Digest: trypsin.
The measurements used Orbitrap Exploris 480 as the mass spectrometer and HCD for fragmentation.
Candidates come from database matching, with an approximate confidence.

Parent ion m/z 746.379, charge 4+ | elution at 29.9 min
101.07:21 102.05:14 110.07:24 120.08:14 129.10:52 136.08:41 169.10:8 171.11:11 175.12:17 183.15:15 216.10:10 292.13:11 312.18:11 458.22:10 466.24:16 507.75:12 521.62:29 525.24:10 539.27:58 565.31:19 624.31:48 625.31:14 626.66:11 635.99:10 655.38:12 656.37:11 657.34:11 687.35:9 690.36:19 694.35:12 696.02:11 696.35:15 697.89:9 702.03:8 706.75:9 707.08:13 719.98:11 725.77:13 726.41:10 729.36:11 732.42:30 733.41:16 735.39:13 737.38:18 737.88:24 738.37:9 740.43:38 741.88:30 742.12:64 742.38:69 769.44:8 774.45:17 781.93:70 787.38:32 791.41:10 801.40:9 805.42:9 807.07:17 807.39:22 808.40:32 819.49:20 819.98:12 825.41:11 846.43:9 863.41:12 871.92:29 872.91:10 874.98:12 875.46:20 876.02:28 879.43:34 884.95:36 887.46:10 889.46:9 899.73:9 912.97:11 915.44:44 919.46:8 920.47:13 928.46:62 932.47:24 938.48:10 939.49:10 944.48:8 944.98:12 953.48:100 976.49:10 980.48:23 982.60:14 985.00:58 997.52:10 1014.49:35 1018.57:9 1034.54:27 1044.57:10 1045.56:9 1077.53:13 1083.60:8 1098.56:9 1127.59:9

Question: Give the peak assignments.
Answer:
m/z 101.07: imm Q
m/z 102.05: imm E
m/z 110.07: imm H
m/z 136.08: imm Y
m/z 175.12: y1+
m/z 292.13: YQ internal
m/z 458.22: b7++
m/z 466.24: y3+
m/z 507.75: b8++
m/z 525.24: b4+
m/z 539.27: y9++
m/z 565.31: y4+
m/z 624.31: b5+
m/z 635.99: b15+++
m/z 694.35: y5+
m/z 702.03: b17+++
m/z 741.88: prec-H2O++++
m/z 742.12: prec-NH3++++
m/z 742.38: prec-NH3++++ M+1
m/z 787.38: b6+
m/z 807.39: y13++
m/z 808.40: y6+
m/z 863.41: y14-NH3++
m/z 871.92: y14++
m/z 879.43: y7+
m/z 884.95: b14++
m/z 915.44: b7+
m/z 919.46: y15-H2O++
m/z 928.46: y15++
m/z 944.48: b15-H2O++
m/z 944.98: b15-H2O++ M+1
m/z 953.48: b15++
m/z 976.49: y16-NH3++
m/z 980.48: y8+
m/z 985.00: y16++
m/z 1014.49: b8+
m/z 1034.54: y17++
m/z 1077.53: y9+
m/z 1098.56: y18++
m/z 1127.59: b9+

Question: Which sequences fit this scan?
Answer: (pyro)-QRQEVYQVLLEQRDHPTANEVYQR, 0.99

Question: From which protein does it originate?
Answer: Ferric uptake regulator, Fur family (Amuc_0486, B2UNV4), residues 28 to 51.